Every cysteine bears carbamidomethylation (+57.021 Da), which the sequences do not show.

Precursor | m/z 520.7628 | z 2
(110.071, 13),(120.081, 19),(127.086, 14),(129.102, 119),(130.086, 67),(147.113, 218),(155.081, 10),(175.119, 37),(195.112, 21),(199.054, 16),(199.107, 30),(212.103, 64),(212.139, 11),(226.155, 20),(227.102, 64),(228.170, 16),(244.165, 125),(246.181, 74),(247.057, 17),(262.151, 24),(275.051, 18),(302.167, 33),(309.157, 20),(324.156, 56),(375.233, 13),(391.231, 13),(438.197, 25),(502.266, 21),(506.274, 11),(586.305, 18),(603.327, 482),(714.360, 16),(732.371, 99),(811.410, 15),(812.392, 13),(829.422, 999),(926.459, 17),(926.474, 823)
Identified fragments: internal-GP-CO at 127.086; internal-GP at 155.081; y1 at 175.119; internal-PP at 195.112; internal-PE-CO at 199.107; b3 at 212.103; internal-PE at 227.102; y2 at 262.151; y5^2 at 302.167; b4 at 309.157; internal-PPE at 324.156; y3 at 375.233; b5 at 438.197; y4 at 506.274; y5-NH3 at 586.305; y5 at 603.327; y6-H2O at 714.360; y6 at 732.371; y7-H2O at 811.410; y7-NH3 at 812.392; y7 at 829.422; y8 at 926.474
Proposed sequence: GGPPEPMLSR
Confidence: 99%
Modified residues: none | Theoretical neutral mass: 1039.5121 Da | Backbone bonds with an ion: 8 of 9 | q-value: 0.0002 | Precursor neutral mass: 1039.511 Da | Residues the ladder does not order: none

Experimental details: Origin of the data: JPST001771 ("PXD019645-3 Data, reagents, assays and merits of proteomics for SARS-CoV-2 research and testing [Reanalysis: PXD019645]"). Cell lysates digested, peptides fractionated into many fractions (possibly stable isotope labelled), analysed by LC-MS/MS on an Orbitrap Fusion Lumos; reanalysed with MaxQuant. Enzyme used for proteolysis: trypsin. Analysis was carried out on Orbitrap Fusion Lumos.